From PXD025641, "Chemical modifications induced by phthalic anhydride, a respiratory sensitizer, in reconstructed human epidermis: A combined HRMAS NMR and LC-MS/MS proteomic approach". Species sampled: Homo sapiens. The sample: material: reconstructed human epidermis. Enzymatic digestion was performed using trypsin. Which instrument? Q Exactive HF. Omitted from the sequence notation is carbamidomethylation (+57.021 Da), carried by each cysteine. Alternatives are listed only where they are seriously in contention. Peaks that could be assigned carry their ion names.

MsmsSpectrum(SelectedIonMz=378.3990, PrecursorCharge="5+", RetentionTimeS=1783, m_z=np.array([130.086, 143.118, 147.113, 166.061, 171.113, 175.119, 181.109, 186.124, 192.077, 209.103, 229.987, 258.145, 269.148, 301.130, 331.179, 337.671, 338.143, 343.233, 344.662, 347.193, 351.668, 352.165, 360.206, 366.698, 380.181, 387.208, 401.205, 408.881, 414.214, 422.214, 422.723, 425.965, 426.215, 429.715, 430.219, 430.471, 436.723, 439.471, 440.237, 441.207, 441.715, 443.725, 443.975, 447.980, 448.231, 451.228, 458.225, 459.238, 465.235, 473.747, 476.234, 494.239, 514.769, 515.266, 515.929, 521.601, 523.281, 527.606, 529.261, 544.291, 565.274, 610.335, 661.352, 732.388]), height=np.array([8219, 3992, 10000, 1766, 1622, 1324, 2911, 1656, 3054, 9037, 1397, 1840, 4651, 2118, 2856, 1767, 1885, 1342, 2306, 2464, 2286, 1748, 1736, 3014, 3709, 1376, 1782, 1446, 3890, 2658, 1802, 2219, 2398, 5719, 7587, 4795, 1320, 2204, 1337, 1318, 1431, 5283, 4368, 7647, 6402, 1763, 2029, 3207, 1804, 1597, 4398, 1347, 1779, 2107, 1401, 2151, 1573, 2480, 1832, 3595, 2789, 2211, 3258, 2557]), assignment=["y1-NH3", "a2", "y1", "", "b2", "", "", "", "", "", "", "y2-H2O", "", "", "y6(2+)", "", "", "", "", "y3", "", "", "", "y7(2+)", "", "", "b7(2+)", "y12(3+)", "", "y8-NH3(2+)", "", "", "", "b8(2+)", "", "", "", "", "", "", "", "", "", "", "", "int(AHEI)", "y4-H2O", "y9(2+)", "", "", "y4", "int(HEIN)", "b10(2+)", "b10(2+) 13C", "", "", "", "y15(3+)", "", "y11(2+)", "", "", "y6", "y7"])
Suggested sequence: VAHEINHGIGQAGKEAEK 99%
Elemental formula: C80H130N26O27 | Monoisotopic mass: 1886.9599 Da | Intensity explained: 39% | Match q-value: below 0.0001 | Protein match: Suprabasin (SBSN, Q6UWP8) | Residues: 97-114